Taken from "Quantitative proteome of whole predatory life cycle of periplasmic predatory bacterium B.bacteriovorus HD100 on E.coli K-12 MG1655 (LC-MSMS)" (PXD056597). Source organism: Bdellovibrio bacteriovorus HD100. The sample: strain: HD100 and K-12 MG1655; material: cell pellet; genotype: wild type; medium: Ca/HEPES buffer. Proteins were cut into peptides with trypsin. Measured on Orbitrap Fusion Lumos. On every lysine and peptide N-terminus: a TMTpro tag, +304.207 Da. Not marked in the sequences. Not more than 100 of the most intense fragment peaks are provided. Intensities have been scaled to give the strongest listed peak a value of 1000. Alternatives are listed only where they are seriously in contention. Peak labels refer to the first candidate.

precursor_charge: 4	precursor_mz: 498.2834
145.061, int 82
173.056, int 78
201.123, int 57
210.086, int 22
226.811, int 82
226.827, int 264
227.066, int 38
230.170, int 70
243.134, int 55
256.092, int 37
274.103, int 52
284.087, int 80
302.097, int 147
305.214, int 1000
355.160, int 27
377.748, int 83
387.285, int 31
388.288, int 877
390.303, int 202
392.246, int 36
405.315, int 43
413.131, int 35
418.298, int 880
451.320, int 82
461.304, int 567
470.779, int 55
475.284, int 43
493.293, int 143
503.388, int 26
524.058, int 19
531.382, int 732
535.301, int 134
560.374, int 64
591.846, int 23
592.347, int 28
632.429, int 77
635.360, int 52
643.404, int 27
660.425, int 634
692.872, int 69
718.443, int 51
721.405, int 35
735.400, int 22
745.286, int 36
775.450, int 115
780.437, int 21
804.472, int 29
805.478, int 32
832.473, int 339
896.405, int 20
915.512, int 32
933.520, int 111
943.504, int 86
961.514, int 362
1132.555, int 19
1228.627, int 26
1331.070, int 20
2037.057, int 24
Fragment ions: 451.320 (y1 +K), 377.748 (y3^2+ +FR), 470.779 (y5^2+ +AD), 535.301 (y6^2+ +E), 591.846 (y7^2+ +L), 635.360 (y8^2+ +S), 692.872 (y9^2+ +D), 392.246 (b1 +S), 493.293 (b2 +T), 721.405 (b4 +LD), 475.284 (b2-18), 305.214 (intact tag), 592.347 (y7^2+ iso1)
Top hit: STLDSLEADFRK
Probability: 90%
Chemical formula: C75[13C]14H146N18[15N]4O28 | Precursor mass error: +0.8 ppm | Explained intensity: 21% | From protein: Probable acyl-CoA dehydrogenase (Bd2924, Q6MJ59) | Order not fixed by the main ion series: A8-D9, F10-R11